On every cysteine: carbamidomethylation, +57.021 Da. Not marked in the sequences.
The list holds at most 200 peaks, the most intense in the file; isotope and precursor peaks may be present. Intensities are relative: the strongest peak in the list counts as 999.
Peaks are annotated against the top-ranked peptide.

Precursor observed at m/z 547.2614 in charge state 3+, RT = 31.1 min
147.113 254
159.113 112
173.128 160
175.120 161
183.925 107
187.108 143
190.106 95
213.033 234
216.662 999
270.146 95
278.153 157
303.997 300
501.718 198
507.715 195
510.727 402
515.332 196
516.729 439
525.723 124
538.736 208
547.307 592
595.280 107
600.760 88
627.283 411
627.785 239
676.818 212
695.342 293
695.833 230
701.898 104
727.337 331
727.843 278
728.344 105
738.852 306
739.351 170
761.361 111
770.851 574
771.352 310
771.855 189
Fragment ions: 147.113 y1 +K; 278.153 y2 +M; 627.283 y10(2+); 676.818 y11(2+) +V; 727.337 y12(2+) +T; 770.851 y13(2+) +S; 187.108 b2 +VS; 595.280 y10-CH4SO(2+); 695.342 y12-CH4SO(2+); 738.852 y13-CH4SO(2+); 270.146 b3-H2O; 159.113 a2; 627.785 y10(2+)+i; 727.843 y12(2+)+i; 728.344 y12(2+)+2i; 739.351 y13-CH4SO(2+)+i; 771.352 y13(2+)+i; 771.855 y13(2+)+2i
Sequence: VSTVVGREEEM(+15.99)EMK
Reliability: good
Other possibilities: VSTVVGREEEMEM(+15.99)K - speculative
Monoisotopic mass: 1638.7593 Da
Mass error: +1.9 ppm
Intensity explained: 46%
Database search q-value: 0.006
Protein's organism: Danio rerio
Observed mass: 1638.762 Da
Order not fixed by the main ion series: V5-E12

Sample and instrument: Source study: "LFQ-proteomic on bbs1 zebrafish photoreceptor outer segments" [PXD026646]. Biological source: Danio rerio. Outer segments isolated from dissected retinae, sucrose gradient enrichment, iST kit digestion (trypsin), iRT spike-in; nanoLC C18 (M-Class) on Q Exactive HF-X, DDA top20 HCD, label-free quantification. Experimental condition: material: photoreceptor outer segments (retina); genotype: bbs1 knockout; time: adult, 5 months; extract: sucrose gradient enriched outer segments. Protein digestion was performed with trypsin. These are HCD spectra.